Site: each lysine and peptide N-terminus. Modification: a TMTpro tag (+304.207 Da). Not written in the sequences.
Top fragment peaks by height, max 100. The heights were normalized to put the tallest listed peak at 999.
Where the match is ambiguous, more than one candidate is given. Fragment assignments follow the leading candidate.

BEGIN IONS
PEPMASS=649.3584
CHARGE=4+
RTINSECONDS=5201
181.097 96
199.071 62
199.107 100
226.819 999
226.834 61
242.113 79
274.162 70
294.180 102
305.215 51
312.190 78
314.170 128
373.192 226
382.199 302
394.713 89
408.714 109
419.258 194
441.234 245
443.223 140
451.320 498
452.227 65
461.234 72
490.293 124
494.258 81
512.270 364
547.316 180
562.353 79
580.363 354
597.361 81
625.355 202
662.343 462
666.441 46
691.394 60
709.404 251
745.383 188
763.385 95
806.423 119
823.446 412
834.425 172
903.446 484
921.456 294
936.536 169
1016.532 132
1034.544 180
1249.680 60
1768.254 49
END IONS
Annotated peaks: y1 +K at 451.320, y2 +E at 580.363, y3 +E at 709.404, y4 +N at 823.446, y5 +L at 936.536, y8 +EAI at 1249.680, y8(2+) at 625.355, b1 +N at 419.258, b2 +A at 490.293, b3 +G at 547.316, b4 +D at 662.343, b5 +T at 763.385, b6 +A at 834.425, b7 +S at 921.456, b8 +I at 1034.544, y2-H2O at 562.353, y3-H2O at 691.394, y4-NH3 at 806.423, b5-H2O at 745.383, b7-H2O at 903.446, b8-H2O at 1016.532, internal PT-H2O at 181.097, internal PT at 199.107, internal IPT-H2O at 294.180, internal IPT at 312.190, internal IEA at 314.170, internal PTIE at 441.234, internal PTIEA at 512.270, intact tag at 305.215
First choice: NAGDTASIPTIEAILNEEK
Estimated confidence: secure, 99%
Other candidates: none
PTMs: only the fixed ones
Chemical formula: C100[13C]14H190N24[15N]4O39
Calculated mass: 2593.4096 Da
Precursor mass error: -2.0 ppm
Share of listed intensity explained: 70%
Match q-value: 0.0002
Residues the ladder does not order: P9-I11, E12-I14

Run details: Digestion of the proteins employed trypsin. Measurements were performed with Orbitrap Fusion Lumos as the instrument.